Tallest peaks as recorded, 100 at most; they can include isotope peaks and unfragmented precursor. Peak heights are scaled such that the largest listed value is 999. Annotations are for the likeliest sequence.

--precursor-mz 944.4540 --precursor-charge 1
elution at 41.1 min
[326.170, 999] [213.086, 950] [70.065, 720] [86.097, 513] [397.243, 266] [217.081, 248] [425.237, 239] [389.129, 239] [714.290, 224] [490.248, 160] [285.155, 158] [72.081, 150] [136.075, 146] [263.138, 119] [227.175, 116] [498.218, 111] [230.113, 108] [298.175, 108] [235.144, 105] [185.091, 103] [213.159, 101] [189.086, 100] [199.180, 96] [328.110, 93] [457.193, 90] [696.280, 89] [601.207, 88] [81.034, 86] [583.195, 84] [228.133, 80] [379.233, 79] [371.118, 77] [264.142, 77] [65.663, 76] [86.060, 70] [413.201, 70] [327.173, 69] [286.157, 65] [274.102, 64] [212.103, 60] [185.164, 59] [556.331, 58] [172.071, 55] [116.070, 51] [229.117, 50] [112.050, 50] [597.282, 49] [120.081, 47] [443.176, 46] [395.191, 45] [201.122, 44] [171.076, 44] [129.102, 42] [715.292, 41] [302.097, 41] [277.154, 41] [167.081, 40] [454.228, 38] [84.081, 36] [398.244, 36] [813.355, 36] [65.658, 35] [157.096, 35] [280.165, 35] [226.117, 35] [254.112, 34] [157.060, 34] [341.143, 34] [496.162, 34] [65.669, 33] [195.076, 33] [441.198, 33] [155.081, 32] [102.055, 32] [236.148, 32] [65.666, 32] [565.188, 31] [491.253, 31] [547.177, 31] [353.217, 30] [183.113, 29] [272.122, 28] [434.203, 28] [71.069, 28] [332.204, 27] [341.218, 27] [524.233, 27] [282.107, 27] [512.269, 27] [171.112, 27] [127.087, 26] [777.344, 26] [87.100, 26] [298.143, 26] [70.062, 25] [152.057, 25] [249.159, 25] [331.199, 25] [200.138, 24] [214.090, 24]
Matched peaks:
  556.331 y5
  217.081 b2
  274.102 b3
  389.129 b4
  601.207 b6
  714.290 b7
  813.355 b8
  213.159 y2-H2O
  371.118 b4-H2O
  583.195 b6-H2O
  696.280 b7-H2O
  189.086 a2
  302.097 int(EGD)
  326.170 int(PDL)
  328.110 int(DPD)
  425.237 int(PDLV)
  441.198 int(DPDL)
  70.065 immonium P
  72.081 immonium V
  86.097 immonium L/I
  102.055 immonium E
  71.069 immonium P 13C
  87.100 immonium L/I 13C
  327.173 int(PDL) 13C
  715.292 b7 13C
Proposed sequence: SEGDPDLVL
How sure: 0.98
Not ruled out: nothing close
Mods: none; Formula: C40H65N9O17; Calculated mass: 943.4498 Da; Cleavages seen: 6 of 8; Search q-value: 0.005; Species: Homo sapiens; Stretches of unproven order: S1-E2, P5-D6

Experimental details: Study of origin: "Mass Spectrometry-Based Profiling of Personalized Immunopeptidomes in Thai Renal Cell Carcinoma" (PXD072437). Derived from Homo sapiens. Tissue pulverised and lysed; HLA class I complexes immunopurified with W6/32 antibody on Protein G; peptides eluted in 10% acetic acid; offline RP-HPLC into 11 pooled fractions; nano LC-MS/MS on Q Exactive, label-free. Sample details: material: kidney tumour tissue; clinical group: renal cell carcinoma; extract: HLA class I immunopeptides (W6/32 immunoprecipitation); fraction: 3. Enzyme field: none; sample not digested. The instrument used was Q Exactive HF.